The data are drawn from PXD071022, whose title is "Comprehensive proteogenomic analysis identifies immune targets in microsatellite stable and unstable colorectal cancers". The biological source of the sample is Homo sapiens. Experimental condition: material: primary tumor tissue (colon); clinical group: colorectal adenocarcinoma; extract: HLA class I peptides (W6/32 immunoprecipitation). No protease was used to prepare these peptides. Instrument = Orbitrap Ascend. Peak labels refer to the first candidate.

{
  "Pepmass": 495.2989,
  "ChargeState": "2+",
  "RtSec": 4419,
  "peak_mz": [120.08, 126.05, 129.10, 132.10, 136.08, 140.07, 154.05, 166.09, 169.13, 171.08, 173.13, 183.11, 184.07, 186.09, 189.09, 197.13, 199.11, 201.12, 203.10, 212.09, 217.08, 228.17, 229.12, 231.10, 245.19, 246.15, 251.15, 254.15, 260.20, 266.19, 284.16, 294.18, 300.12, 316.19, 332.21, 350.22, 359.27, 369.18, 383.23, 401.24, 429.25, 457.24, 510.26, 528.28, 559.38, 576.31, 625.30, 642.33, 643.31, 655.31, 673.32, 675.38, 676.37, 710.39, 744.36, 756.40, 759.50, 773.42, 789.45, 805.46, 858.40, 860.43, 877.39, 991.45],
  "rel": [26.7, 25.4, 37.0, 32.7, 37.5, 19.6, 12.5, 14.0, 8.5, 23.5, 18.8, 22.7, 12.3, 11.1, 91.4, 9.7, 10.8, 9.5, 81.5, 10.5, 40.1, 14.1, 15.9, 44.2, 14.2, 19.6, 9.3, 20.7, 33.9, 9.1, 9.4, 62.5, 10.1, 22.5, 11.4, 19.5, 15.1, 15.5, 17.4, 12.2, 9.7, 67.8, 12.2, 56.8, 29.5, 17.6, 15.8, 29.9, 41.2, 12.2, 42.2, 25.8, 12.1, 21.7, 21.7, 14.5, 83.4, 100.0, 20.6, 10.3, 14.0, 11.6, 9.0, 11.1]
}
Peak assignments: 759.50 is y7 | 203.10 is a2 | 231.10 is b2 | 260.20 is y2 | 132.10 is y1 | 559.38 is y5 | 359.27 is y3 | 401.24 is internal-SITV | 300.12 is b3-H2O
Leading candidate: TESITVVKL
Reliability: 0.99
Elemental formula: C44H80N10O15 | Calculated mass: 988.5805 Da | Precursor mass error: +2.8 ppm | Share of listed intensity explained: 21% | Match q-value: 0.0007 | Neutral mass: 988.583 Da | Stretches of unproven order: T1-E2, S3-I4, T5-V6
Likely also present: SEPPVYANL (2+), giving 217.08 is b2 | 246.15 is y2 | 510.26 is b5 | 673.32 is b6 | 676.37 is y6 | 744.36 is b7 | 773.42 is y7 | 858.40 is b8